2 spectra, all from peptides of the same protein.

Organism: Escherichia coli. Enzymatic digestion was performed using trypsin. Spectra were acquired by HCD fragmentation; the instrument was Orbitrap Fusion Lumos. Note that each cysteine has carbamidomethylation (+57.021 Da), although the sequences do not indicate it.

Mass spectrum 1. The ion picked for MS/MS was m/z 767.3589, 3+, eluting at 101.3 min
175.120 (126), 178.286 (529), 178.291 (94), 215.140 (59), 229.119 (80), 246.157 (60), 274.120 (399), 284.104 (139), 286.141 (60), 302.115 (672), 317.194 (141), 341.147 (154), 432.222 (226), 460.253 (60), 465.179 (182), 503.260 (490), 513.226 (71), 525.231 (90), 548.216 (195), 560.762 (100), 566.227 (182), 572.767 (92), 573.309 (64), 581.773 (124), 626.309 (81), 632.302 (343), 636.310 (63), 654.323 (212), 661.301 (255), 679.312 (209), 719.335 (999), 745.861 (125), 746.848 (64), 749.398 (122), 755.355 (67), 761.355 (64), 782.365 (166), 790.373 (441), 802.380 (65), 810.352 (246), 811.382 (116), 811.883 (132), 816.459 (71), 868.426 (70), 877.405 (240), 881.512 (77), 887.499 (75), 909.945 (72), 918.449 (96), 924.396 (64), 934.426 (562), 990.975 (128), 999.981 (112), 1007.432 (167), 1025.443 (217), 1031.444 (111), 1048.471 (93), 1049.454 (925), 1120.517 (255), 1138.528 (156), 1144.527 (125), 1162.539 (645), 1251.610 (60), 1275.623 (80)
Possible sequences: {"DWYTLMNTIIN(+0.98)GSASEADAAR": "99%"}
Annotated peaks:
175.120 126 y1+
178.286 529 n/a
178.291 94 n/a
215.140 59 internal-TL
229.119 80 internal-IN(+0.98)
246.157 60 y2+
274.120 399 a2+
284.104 139 b2-H2O+
286.141 60 internal-IN(+0.98)G
302.115 672 b2+
317.194 141 y3+
341.147 154 n/a
432.222 226 y4+
460.253 60 n/a
465.179 182 b3+
503.260 490 y5+
513.226 71 n/a
525.231 90 y11++
548.216 195 b4-H2O+
560.762 100 n/a
566.227 182 b4+
572.767 92 y12-H2O++
573.309 64 n/a
581.773 124 y12++
626.309 81 n/a
632.302 343 y6+
636.310 63 n/a
654.323 212 n/a
661.301 255 b5-H2O+
679.312 209 b5+
719.335 999 y7+
745.861 125 y15++
746.848 64 n/a
749.398 122 n/a
755.355 67 n/a
761.355 64 parent-H2O+++
782.365 166 n/a
790.373 441 y8+
802.380 65 y16-H2O++
810.352 246 b6+
811.382 116 y16++
811.883 132 y16++ 13C
816.459 71 n/a
868.426 70 n/a
877.405 240 y9+
881.512 77 n/a
887.499 75 n/a
909.945 72 n/a
918.449 96 y18++
924.396 64 b7+
934.426 562 y10+
990.975 128 y19-H2O++
999.981 112 y19++
1007.432 167 b8-H2O+
1025.443 217 b8+
1031.444 111 y11-H2O+
1048.471 93 n/a
1049.454 925 y11+
1120.517 255 b9-H2O+
1138.528 156 b9+
1144.527 125 y12-H2O+
1162.539 645 y12+
1251.610 60 b10+
1275.623 80 y13+

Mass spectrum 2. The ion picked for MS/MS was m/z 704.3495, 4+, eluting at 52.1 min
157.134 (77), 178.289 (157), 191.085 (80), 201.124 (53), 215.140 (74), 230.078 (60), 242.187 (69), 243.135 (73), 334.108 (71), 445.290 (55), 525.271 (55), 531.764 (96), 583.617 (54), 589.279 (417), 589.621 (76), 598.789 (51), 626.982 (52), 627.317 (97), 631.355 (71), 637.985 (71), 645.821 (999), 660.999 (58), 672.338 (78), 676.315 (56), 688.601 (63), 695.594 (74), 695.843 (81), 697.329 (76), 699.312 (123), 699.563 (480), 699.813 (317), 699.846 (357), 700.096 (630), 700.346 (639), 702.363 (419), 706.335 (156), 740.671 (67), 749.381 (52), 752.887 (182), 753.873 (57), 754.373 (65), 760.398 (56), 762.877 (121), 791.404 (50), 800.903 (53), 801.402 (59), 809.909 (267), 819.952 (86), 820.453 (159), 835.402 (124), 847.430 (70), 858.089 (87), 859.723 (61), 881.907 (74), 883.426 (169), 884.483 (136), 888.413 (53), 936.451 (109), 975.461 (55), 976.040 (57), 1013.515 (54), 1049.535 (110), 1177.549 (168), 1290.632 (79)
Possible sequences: {"IEKDWYTLM(+15.99)NTIIN(+0.98)GSASEADAARK": "98%"}
Annotated peaks:
157.134 77 n/a
178.289 157 n/a
191.085 80 n/a
201.124 53 n/a
215.140 74 a2+
230.078 60 n/a
242.187 69 n/a
243.135 73 b2+
334.108 71 n/a
445.290 55 y4+
525.271 55 b8++
531.764 96 y11++
583.617 54 n/a
589.279 417 y12++
589.621 76 n/a
598.789 51 b9++
626.982 52 y18+++
627.317 97 y18+++ 13C
631.355 71 y6+
637.985 71 n/a
645.821 999 y13++
660.999 58 n/a
672.338 78 b5+
676.315 56 n/a
688.601 63 n/a
695.594 74 n/a
695.843 81 n/a
697.329 76 b11-H2O++
699.312 123 n/a
699.563 480 n/a
699.813 317 n/a
699.846 357 parent-H2O++++
700.096 630 parent-NH3++++
700.346 639 parent-NH3++++ 13C
702.363 419 y14++
706.335 156 b11++
740.671 67 n/a
749.381 52 n/a
752.887 182 y15++
753.873 57 b12-H2O++
754.373 65 b12-H2O++ 13C
760.398 56 y7+
762.877 121 b12++
791.404 50 n/a
800.903 53 y16-H2O++
801.402 59 y16-NH3++
809.909 267 y16++
819.952 86 n/a
820.453 159 n/a
835.402 124 b6+
847.430 70 y8+
858.089 87 y23+++
859.723 61 n/a
881.907 74 n/a
883.426 169 y17++
884.483 136 n/a
888.413 53 n/a
936.451 109 b7+
975.461 55 n/a
976.040 57 n/a
1013.515 54 n/a
1049.535 110 b8+
1177.549 168 y12+
1290.632 79 y13+

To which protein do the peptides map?
Stringent starvation protein A (sspA, P0ACA5).

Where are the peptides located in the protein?
IEKDWYTLMNTIINGSASEADAARK (106-130), DWYTLMNTIINGSASEADAAR (109-129).

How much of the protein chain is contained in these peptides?
The peptides cover 25 of the 212 residues, i.e. 12%.